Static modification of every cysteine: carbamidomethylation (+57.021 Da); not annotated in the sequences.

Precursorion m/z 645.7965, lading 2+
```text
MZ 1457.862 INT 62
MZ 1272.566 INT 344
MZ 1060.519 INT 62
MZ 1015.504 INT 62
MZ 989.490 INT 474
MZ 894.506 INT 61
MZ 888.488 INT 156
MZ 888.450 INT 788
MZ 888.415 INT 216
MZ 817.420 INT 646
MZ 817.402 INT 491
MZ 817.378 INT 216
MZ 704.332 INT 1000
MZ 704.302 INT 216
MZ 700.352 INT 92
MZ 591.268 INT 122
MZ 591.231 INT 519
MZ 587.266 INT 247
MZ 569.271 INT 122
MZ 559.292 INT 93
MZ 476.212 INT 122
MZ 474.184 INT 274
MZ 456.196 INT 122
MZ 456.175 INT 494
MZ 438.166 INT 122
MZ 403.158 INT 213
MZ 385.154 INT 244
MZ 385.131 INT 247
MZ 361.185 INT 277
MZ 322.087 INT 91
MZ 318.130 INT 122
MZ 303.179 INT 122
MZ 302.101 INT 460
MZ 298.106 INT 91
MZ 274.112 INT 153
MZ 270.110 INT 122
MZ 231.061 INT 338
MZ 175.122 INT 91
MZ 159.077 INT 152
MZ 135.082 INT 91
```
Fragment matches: y1 +R = 175.122 | y3 +AD = 361.185 | y4 +D = 476.212 | y5 +D = 591.231 | y6 +L = 704.332 | y7 +I = 817.402 | y8 +A = 888.450 | y9 +T = 989.490 | y10 +A = 1060.519 | b2 +DD = 231.061 | b3 +A = 302.101 | b5 +TA = 474.184 | b6 +I = 587.266 | b7 +L = 700.352 | b4-H2O = 385.131 | b5-H2O = 456.175
What it could be:
1. DDATAILDDADR (99%)
Mods: none | Explained intensity: 60% | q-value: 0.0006

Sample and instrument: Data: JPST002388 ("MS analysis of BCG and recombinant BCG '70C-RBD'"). Recorded for this sample: organism: Mycobacterium bovis BCG; medium: Sauton medium; extract: SDS-PAGE gel band, in-gel trypsin digest. The proteins were cleaved with trypsin. MS used: TripleTOF 5600.